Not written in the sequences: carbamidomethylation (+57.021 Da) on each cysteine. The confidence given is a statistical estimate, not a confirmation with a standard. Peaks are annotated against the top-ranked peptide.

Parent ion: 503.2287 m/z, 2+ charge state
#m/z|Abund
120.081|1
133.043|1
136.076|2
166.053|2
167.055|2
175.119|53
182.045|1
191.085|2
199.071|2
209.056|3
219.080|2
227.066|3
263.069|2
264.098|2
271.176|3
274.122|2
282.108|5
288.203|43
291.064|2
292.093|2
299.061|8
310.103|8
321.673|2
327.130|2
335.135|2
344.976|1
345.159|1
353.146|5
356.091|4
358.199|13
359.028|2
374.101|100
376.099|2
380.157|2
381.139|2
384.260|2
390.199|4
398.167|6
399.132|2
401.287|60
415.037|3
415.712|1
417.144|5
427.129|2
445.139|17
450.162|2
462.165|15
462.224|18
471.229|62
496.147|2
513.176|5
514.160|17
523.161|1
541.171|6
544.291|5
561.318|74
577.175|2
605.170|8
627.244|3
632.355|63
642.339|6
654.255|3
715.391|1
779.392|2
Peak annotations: 175.119 -> y1, 288.203 -> y2, 401.287 -> y3, 561.318 -> y4, 632.355 -> y5, 779.392 -> y6, 390.199 -> y6(2+), 227.066 -> b2, 374.101 -> b3, 445.139 -> b4, 605.170 -> b5, 271.176 -> y2-17, 384.260 -> y3-17, 544.291 -> y4-17, 715.391 -> y6-64, 358.199 -> y6-64(2+), 209.056 -> b2-18, 310.103 -> b3-64, 356.091 -> b3-18, 381.139 -> b4-64, 427.129 -> b4-18, 541.171 -> b5-64, 654.255 -> b6-64, 199.071 -> a2, 417.144 -> a4, 577.175 -> a5, 471.229 -> p-64(2+), 191.085 -> int(M[Oxidation]A-28), 219.080 -> int(M[Oxidation]A), 263.069 -> int(DM[Oxidation]), 274.122 -> int(CL), 345.159 -> int(ACL), 133.043 -> C(cam) immonium
Proposed sequence: [Gln->pyro-Glu]-QDM[Oxidation]ACLIR
Reliability: near certain
Alternatives: none found
Modifications: cyclisation to pyroglutamate on the N-terminus and oxidation on M3
Molecular formula: C40H68N12O14S2
Explained intensity: 81%
Bond coverage: 6 of 7

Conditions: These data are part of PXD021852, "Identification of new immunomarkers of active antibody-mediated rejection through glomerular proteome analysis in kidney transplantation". The sample material stems from Homo sapiens. Recorded for this sample: material: laser-microdissected glomeruli from FFPE kidney allograft biopsy. The protein sample was treated with trypsin for digestion. Measured on Orbitrap Fusion Lumos.